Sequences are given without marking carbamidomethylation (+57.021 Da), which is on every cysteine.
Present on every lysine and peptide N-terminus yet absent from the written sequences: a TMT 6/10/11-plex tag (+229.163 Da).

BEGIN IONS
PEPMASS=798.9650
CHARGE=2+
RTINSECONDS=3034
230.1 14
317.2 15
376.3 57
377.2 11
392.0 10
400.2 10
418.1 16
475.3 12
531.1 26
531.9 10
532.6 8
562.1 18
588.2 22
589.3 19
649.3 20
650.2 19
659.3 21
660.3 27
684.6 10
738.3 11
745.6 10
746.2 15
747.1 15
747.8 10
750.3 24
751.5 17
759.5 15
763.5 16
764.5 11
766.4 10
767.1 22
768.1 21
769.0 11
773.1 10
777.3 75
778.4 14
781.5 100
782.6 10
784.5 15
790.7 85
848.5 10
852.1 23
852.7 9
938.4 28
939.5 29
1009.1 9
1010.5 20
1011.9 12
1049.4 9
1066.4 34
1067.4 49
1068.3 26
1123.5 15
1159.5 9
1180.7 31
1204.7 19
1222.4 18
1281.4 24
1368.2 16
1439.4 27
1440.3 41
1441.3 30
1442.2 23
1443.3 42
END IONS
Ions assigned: y1 376.3 | y2 475.3 | y3 562.1 | y4 649.3 | y5 750.3 | y7 938.4 | y9 1066.4 | b1 317.2 | b2 418.1 | b3 531.1 | b4 588.2 | b5 659.3 | b6 746.2 | y9-NH3 1049.4 | b2-H2O 400.2 | precursor-NH3^2+ 790.7 | y1 isotope 377.2
First choice: STLGASTTSSVK 99%
Modified residues: only the fixed ones
Monoisotopic mass: 1595.9136 Da
Error: +1.2 ppm
Intensity explained: 30%
Bond coverage: 11 of 11
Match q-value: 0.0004
Observed mass: 1595.915 Da

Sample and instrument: The study's record names Homo sapiens and Mus musculus. Conditions of this sample: material: hippocampus; tmt channels: Ubqln2 knockout and wild type littermates mixed; method: TMT10-plex SPS-MS3, Orbitrap Fusion; fraction: 9. Protein cleavage by trypsin. Fragmentation was done with CID. Fragment masses are of low resolution, good to about 0.5 m/z.